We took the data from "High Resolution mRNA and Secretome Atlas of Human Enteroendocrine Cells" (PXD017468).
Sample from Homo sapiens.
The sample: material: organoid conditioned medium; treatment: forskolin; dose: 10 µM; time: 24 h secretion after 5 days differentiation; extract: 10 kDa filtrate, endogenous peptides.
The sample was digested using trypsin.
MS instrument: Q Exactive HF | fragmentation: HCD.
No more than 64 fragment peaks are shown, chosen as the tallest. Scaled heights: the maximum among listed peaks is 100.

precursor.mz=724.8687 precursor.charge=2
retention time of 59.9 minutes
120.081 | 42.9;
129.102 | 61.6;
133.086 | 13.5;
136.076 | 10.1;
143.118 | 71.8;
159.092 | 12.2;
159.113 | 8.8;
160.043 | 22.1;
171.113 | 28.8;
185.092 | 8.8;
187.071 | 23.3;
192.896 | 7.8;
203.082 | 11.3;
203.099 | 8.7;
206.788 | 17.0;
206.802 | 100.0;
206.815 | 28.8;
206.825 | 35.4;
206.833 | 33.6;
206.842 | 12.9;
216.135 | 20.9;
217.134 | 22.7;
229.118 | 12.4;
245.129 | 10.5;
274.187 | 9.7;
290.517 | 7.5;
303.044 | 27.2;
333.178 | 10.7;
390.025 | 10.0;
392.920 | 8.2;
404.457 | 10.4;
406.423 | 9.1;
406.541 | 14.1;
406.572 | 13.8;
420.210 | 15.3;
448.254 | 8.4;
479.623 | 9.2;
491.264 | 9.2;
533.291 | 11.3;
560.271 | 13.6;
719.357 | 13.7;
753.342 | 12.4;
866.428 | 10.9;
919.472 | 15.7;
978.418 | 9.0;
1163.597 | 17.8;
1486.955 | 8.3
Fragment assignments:
| m/z | ion |
|---|---|
| 333.178 | y3 |
| 420.210 | y4 |
| 533.291 | y5 |
| 719.357 | y7 |
| 919.472 | y9 |
| 1163.597 | y11 |
| 171.113 | b2 |
| 187.071 | y2-H2O |
| 143.118 | a2 |
| 560.271 | int(PFSLD) |
| 120.081 | immonium F |
Proposed sequence: GIDPFSLDALSKEG
Probability: 0.99
Formula: C64H101N15O23
Theoretical neutral mass: 1447.7195 Da
Error: +2.3 ppm
Matched intensity: 29%
Cleavages seen: 7 of 13
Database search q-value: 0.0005
Protein: T-complex protein 1 subunit zeta (CCT6A, P40227)
Residues: 296-309
Organism: Homo sapiens
Cleavage: one end was not made by the enzyme
Stretches of unproven order: G1-I2, P4-F5, S6-L7, D8-A9, K12-G14